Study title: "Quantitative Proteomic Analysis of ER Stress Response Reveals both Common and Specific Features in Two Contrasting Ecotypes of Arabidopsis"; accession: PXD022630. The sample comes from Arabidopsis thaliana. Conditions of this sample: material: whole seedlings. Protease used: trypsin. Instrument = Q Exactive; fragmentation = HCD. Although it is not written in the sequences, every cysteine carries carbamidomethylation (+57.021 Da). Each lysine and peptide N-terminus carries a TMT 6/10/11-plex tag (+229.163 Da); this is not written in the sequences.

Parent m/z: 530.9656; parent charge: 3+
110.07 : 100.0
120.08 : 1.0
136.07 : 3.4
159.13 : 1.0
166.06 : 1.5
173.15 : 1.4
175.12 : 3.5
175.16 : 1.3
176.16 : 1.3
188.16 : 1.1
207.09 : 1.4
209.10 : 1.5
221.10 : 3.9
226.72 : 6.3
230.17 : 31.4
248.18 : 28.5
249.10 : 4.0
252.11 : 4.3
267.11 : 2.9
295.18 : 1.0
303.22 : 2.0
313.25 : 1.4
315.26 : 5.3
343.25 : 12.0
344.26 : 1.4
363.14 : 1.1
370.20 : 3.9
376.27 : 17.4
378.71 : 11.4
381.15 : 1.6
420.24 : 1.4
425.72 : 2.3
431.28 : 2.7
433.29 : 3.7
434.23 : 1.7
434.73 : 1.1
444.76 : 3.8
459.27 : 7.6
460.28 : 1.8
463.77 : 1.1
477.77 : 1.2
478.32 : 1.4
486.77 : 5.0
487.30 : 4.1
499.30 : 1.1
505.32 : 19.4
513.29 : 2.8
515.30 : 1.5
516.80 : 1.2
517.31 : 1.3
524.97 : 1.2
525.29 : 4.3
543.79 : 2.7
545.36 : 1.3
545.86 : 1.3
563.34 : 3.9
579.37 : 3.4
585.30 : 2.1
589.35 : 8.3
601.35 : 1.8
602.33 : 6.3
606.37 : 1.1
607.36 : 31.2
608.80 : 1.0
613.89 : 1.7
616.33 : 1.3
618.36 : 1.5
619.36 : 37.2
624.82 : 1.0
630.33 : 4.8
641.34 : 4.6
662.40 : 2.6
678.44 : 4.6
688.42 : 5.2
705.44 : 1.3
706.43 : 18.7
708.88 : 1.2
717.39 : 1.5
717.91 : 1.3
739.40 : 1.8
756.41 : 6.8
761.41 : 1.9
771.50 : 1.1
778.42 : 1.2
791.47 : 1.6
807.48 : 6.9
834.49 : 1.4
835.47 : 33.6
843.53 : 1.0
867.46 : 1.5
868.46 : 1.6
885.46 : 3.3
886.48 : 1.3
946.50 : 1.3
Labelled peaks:
| m/z | ion |
|---|---|
| 110.07 | imm. H |
| 619.36 | y3 |
| 835.47 | b5 |
| 230.17 | intact tag |
| 607.36 | b3 |
| 505.32 | y2 |
| 706.43 | b4 |
| 376.27 | y1 |
| 343.25 | b1 |
| 378.71 | y4^2 |
| 589.35 | b3-18 |
| 807.48 | a5 |
| 756.41 | y4 |
| 602.33 | y3-17 |
| 315.26 | a1 |
| 688.42 | b4-18 |
| 486.77 | b6^2 |
| 678.44 | a4 |
| 252.11 | HN internal |
| 525.29 | p-17^3 |
| 487.30 | y2-18 |
| 249.10 | EH-18 internal |
| 370.20 | y4-17^2 |
| 579.37 | a3 |
| 136.07 | imm. Y |
| 885.46 | y5 |
| 267.11 | EH internal |
| 543.79 | b7^2 |
| 601.35 | y3-18 |
| 868.46 | y5-18 M+1 |
| 381.15 | EHN internal |
| 867.46 | y5-18 |
| 344.26 | b1 M+1 |
| 478.32 | a2 |
| 363.14 | EHN-18 internal |
| 624.82 | y8^2 |
Putative IDs:
1. IYTVEHNEK	confident
Modified residues: only the fixed ones; Monoisotopic mass: 1589.8819 Da; Cleavages seen: 7 of 8; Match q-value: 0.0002; Order taken from the database: Y2-T3